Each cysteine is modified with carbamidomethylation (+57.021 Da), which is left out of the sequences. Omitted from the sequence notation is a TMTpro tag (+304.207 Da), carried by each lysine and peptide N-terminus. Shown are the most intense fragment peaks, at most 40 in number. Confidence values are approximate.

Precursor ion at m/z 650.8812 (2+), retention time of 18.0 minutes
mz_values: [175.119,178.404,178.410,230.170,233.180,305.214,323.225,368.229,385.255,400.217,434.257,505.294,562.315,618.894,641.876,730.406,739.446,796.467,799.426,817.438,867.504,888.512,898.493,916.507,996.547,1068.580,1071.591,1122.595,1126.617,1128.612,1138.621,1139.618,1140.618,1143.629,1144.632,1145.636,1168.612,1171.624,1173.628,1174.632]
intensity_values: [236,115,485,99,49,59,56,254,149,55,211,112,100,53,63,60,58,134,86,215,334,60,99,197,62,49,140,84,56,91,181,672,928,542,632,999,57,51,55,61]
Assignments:
175.119 y1 +R
385.255 y3 +PL
739.446 y7
796.467 y8 +G
867.504 y9 +A
434.257 b1 +Q[+0.9840]
505.294 b2 +A
562.315 b3 +G
730.406 b5 +PA
817.438 b6 +S
916.507 b7 +V
368.229 y3-NH3
799.426 b6-H2O
898.493 b7-H2O
888.512 a7
641.876 prec-H2O^2+
305.214 tag ion
Interpretation: Q[+0.9840]AGPASVPLR
Estimated probability: 99%
Alternative assignments: none
Modifications: deamidation on Q1; Calculated mass: 1299.7471 Da; Share of listed intensity explained: 30%; Bond coverage: 7 of 9; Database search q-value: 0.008; From protein: Protein disulfide-isomerase A3 (PDIA3, P30101); Residues: 131-140; Measured neutral mass: 1299.748 Da

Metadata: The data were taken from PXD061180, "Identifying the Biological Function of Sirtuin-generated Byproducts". Taxonomy: Homo sapiens. Sample conditions: strain: HCT116; material: cell lysate; extract: soluble fraction after 48-58 °C heat gradient; multiplexed treatments: water control, O-acetyl-ADP-ribose, ADP-ribose, nicotinamide, NAD, AMP (1 mM each). Protease: trypsin. Acquisition: HCD on Orbitrap Fusion Lumos.